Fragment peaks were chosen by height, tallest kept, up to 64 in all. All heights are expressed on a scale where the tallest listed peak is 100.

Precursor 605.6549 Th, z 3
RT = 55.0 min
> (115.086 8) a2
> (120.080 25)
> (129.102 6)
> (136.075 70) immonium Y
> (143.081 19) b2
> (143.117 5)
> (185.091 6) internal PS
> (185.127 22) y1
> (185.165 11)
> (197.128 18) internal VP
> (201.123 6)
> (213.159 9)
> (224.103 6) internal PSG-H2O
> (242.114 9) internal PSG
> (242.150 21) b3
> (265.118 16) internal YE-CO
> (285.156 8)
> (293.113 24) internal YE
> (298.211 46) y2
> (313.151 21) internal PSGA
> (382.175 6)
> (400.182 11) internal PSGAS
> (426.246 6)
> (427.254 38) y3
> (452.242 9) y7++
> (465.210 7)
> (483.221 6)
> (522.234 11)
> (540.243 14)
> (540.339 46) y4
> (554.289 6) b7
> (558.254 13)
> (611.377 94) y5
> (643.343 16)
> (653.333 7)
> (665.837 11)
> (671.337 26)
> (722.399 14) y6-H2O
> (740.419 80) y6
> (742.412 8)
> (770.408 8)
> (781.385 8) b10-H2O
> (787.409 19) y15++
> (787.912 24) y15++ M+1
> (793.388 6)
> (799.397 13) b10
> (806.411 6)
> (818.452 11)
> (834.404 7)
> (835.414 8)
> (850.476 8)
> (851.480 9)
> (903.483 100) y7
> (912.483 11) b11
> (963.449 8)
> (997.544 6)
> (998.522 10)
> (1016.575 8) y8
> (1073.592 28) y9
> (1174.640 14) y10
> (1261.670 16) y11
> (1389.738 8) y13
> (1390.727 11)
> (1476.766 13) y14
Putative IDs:
1. AAVPSGASTGIYEALELR(+10), probability 0.99
Mods: a heavy SILAC label on R18 | Elemental formula: C73[13C]6H129N17[15N]4O27 | Error: -1.1 ppm | Share of listed intensity explained: 74% | Measured neutral mass: 1813.943 Da | Order not shown by the fragments: G6-A7

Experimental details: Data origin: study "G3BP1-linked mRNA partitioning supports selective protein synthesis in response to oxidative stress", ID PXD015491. This sample is of Homo sapiens origin. Conditions of this sample: strain: PC-3; material: cells; extract: streptavidin pull-down of APEX-biotinylated proteins; silac mix: light empty-vector APEX control and heavy APEX-G3BP1. Proteins were digested with trypsin. Which instrument and fragmentation? Orbitrap Fusion Lumos and HCD.